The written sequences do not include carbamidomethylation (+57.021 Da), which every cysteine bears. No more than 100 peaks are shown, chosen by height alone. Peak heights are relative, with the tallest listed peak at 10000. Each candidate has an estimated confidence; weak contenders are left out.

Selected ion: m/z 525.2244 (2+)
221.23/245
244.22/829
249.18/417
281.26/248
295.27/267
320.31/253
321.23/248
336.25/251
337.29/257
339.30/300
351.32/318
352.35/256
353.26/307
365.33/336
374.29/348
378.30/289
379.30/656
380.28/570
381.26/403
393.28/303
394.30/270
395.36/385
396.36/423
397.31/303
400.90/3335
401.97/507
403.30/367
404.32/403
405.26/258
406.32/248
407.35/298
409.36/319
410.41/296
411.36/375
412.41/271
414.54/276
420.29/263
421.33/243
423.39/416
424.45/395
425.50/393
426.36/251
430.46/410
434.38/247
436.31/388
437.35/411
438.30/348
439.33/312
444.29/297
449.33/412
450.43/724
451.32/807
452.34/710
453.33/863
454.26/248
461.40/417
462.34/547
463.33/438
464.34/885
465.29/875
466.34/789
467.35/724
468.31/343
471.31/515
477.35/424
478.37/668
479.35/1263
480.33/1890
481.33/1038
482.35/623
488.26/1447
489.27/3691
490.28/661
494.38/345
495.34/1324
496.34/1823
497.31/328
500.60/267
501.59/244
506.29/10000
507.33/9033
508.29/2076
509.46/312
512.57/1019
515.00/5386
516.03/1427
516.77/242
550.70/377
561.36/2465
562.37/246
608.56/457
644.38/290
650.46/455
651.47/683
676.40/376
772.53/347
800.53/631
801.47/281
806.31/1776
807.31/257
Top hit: (-17.03)-QMMDPGYPK
Posterior probability: 0.90
Chemical formula: C46H68N10O14S2
Monoisotopic mass: 1048.4358 Da
Error: -1.5 ppm
Explained intensity: 14%
Bond coverage: 5 of 8
Organism: Homo sapiens
Observed mass: 1048.434 Da
Order taken from the database: Q1-M3, P8-K9
Ions assigned:
mz,ion
244.22,y2
407.35,y3
464.34,y4
489.27,b4
490.28,b4 isotope
561.36,y5
562.37,y5 isotope
676.40,y6
806.31,b7
807.31,b7 isotope

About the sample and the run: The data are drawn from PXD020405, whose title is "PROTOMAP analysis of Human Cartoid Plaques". Source species: Homo sapiens. Proteolytic enzyme: trypsin. Fragmentation: CID. Fragments were measured at unit resolution, so match them within 0.5 m/z.